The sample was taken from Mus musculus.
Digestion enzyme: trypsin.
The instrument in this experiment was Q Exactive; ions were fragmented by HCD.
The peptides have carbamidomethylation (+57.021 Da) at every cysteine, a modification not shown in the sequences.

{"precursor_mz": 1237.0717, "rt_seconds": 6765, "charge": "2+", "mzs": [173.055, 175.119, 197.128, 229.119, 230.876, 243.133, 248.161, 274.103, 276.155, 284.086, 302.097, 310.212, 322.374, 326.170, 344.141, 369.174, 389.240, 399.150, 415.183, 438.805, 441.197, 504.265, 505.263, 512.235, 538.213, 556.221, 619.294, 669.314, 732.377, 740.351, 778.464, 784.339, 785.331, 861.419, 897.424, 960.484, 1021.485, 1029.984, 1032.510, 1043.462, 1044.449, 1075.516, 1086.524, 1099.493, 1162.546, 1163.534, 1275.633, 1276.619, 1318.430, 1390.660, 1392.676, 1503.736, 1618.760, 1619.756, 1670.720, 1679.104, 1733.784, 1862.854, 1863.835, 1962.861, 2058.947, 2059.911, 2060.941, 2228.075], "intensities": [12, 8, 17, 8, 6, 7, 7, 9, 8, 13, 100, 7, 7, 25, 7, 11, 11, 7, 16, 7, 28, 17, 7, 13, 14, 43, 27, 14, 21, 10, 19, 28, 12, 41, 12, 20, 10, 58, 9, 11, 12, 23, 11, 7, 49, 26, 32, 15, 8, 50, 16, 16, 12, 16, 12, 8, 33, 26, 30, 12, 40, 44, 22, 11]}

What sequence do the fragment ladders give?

Precursor at m/z 1237.0717 and 2+, hence neutral mass 2472.129 Da.

The y-ion series, read from the C-terminus, with a start of 19.018 (water plus a proton):
y2 276.155: +257.137 = perhaps E + K, or R + T (order unknown)
y3 389.240: +113.085 = L/I
y4 504.265: +115.025 = D
y5 619.294: +115.029 = D
y6 732.377: +113.083 = L/I
y7 861.419: +129.042 = E
y8 960.484: +99.065 = V
y9 1075.516: +115.032 = D
y10 1162.546: +87.030 = S
y11 1275.633: +113.087 = L/I
y12 1390.660: +115.027 = D
y13 1503.736: +113.076 = L/I
y14 1618.760: +115.024 = D
y15 1733.784: +115.024 = D
y ion 2058.947: +325.163 = a gap, not read here
The last y ion falls 414.19 short of MH+, which corresponds to a gap, not read here

Series: b; read from: N-terminus; start: a proton (1.007):
b2 173.055: +172.048 = perhaps D + G (order unknown)
b3 302.097: +129.042 = E
b4 415.183: +113.086 = L/I
b5 512.235: +97.052 = P
b7 740.351: +228.116 = perhaps D + L/I, or E + V (order unknown)

Partial sequence: <172.048>ELP<228.116>DDLDLSDVELDDL<257.137>. L is written for L/I.

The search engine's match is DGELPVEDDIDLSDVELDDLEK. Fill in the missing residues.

172.048: DG, 172.048 by calculation
228.116: VE, 228.111 by calculation
257.137: EK, 257.138 by calculation
The peptide's calculated mass is 2472.128 Da.

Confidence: high, 99%
Peak assignments:
302.097,b3
1029.984,y18++
1390.660,y12
1162.546,y10
556.221,int(PVEDD)
861.419,y7
2058.947,y18
1733.784,y15
1275.633,y11
441.197,int(PVED)
619.294,y5
1862.854,y16
326.170,int(PVE)
1075.516,y9
732.377,y6
960.484,y8
504.265,y4
197.128,int(PV)
415.183,b4
1503.736,y13
1619.756,y14 isotope
512.235,b5
284.086,b3-H2O
173.055,b2
1618.760,y14
389.240,y3
1086.524,y19++
740.351,b7
274.103,a3
229.119,int(VE)
276.155,y2
310.212,int(LPV)
243.133,int(EL)